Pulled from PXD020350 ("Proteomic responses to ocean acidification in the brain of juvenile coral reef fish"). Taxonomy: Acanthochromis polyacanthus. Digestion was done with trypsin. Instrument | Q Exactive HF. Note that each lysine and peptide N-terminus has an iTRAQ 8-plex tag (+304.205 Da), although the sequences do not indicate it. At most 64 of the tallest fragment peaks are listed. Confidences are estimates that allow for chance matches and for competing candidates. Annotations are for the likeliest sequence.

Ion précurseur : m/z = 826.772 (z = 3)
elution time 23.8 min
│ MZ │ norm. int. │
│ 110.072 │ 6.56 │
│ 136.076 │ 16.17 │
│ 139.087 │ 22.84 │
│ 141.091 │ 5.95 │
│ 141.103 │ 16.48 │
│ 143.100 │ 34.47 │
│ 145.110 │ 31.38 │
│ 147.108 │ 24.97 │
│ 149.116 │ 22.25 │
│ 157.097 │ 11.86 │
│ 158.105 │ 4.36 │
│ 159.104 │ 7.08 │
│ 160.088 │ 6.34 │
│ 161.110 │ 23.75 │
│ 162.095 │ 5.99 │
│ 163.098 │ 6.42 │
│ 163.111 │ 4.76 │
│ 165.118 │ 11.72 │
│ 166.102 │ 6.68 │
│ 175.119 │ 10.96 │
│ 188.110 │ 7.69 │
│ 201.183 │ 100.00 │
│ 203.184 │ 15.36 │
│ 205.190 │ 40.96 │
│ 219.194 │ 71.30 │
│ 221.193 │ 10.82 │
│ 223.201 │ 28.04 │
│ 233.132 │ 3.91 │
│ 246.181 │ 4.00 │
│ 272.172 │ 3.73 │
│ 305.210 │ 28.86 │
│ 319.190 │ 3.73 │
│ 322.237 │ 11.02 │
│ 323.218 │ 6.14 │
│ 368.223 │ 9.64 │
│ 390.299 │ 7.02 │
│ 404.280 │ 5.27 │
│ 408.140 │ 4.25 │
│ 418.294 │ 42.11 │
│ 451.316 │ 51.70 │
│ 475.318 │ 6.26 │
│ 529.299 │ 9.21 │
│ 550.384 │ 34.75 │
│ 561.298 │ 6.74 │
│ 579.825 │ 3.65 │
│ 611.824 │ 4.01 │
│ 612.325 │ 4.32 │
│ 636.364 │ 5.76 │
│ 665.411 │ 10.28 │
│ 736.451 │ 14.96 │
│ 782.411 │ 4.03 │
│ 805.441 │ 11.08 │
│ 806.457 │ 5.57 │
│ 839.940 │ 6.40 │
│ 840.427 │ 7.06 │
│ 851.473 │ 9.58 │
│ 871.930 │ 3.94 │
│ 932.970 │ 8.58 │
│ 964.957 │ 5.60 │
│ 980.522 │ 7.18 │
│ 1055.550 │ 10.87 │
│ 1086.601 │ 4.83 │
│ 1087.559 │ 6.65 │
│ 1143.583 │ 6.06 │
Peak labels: 136.076 is Imm-Y | 305.210 is intact tag | 390.299 is a1 | 408.140 is int. YED | 418.294 is b1 | 451.316 is y1 | 475.318 is b2 | 550.384 is y2 | 561.298 is b7(2+) | 611.824 is b8(2+) | 612.325 is b8(2+) iso1 | 665.411 is y3 | 736.451 is y4 | 805.441 is precursor-CH4SO(3+) | 851.473 is y5 | 871.930 is b12(2+) | 964.957 is b14(2+) | 980.522 is y6 | 1143.583 is y7
Putative peptide: IGLM[Oxidation]RDDTIYEDADVK, 0.99
Modifications: oxidation on M4
Formula: C93[13C]14H176N26[15N]2O36S
Organism: Acanthochromis polyacanthus
Observed mass: 2477.294 Da
Order not fixed by the main ion series: L3-D7